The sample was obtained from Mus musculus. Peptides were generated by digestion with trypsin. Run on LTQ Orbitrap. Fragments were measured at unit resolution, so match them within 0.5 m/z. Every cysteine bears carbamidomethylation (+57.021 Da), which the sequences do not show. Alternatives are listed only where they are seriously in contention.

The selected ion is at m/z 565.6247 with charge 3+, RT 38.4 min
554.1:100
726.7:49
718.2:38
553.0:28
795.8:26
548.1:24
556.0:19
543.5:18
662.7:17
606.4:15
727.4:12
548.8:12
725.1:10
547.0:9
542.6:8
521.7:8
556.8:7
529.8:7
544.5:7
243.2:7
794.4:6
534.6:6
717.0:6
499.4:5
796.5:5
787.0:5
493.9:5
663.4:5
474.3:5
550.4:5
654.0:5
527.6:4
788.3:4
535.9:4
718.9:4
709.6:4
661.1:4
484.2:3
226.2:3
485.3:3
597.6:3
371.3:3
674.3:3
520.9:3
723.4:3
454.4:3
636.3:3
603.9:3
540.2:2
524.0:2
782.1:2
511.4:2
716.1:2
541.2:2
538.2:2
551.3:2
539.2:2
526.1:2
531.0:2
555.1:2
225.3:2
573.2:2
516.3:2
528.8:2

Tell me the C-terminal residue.
K (lysine).

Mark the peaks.
b(2) 243.2, b(3) 371.3, y(4) 474.3, b(4) 484.2, y(10)-H2O++ 547.0, b(10)-H2O++ 553.0, y(10)++ 556.0, y(11)++ 606.4, y(12)++ 662.7, y(6) 674.3, y(13)-H2O++ 718.2, y(13)++ 726.7

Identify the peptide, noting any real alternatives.
NQQITHANNTVSSFK(+6.02)
Confidence: high

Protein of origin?
Heat shock protein 105 kDa (Hsph1, Q61699), residues 54 to 68.

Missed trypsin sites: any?
No, none.

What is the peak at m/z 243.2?
m/z 243.2 corresponds to b(2), i.e. the first 2 residues (NQ), charge 1+.

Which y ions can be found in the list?
y4, y6, y10, y11, y12 and y13.